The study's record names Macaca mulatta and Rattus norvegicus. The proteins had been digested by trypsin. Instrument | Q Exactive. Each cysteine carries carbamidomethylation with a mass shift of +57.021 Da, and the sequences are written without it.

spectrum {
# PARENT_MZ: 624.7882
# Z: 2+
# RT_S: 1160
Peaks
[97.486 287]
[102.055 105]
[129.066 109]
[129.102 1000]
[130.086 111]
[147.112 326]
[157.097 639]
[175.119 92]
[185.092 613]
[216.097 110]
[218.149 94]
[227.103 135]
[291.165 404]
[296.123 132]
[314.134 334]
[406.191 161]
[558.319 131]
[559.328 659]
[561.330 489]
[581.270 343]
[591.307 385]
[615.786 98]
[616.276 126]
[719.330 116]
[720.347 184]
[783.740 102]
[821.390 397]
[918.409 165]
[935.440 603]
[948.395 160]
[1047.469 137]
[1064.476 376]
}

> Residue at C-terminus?
Lysine, i.e. K.

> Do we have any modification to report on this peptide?
None to report.

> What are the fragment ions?
147.112 y1 +K, 291.165 y3 +GS, 406.191 y4 +D, 591.307 y6 +GK, 720.347 y7 +E, 821.390 y8 +T, 935.440 y9 +N, 1064.476 y10 +E, 581.270 y11++ +P, 185.092 b2 +SP, 314.134 b3 +E, 129.102 y1-H2O, 130.086 y1-NH3, 918.409 y9-NH3, 296.123 b3-H2O, 157.097 a2, 615.786 precursor-H2O++, 616.276 precursor-NH3++, 216.097 int NT, 227.103 int PE, 102.055 immonium E

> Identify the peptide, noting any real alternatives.
SPENTEGKDGSK
Confidence: confident, 99%
Competing matches: none